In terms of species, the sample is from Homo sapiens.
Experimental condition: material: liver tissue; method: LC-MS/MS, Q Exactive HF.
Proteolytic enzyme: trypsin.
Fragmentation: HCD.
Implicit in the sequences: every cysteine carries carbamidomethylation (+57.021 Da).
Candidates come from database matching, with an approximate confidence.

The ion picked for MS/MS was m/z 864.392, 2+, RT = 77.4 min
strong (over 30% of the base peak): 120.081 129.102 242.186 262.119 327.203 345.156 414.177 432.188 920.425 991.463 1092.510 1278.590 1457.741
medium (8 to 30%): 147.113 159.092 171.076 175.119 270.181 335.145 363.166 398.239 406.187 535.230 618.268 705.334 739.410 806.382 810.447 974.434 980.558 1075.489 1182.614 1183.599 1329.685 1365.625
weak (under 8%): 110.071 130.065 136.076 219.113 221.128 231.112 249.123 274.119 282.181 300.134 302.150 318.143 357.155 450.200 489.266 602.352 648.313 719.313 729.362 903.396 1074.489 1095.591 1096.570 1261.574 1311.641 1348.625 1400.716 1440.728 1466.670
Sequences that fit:
  (carb)-AFTSWTANTGIEACR (prob. 0.99)
PTMs: carbamylation on the N-terminus | Formula: C73H110N22O25S | Monoisotopic mass: 1726.7733 Da | Intensity explained: 53% | Bonds covered: 12 of 14 | Source protein: Peroxisomal acyl-coenzyme A oxidase 1 (ACOX1, Q15067) | Organism: Homo sapiens
Fragment ions: 120.081 -> Imm-F, 159.092 -> Imm-W, 175.119 -> y1+, 221.128 -> internal-FT-CO, 231.112 -> internal-FT-H2O, 249.123 -> internal-FT, 262.119 -> b2+, 274.119 -> internal-SW, 345.156 -> b3-H2O+, 363.166 -> b3+, 406.187 -> y3+, 432.188 -> b4-H2O+, 450.200 -> b4+, 535.230 -> y4+, 618.268 -> b5-H2O+, 648.313 -> y5+, 705.334 -> y6+, 719.313 -> b6-H2O+, 806.382 -> y7+, 903.396 -> y8-NH3+, 920.425 -> y8+, 974.434 -> y9-NH3+, 991.463 -> y9+, 1075.489 -> y10-NH3+, 1092.510 -> y10+, 1261.574 -> y11-NH3+, 1278.590 -> y11+, 1365.625 -> y12+, 1466.670 -> y13+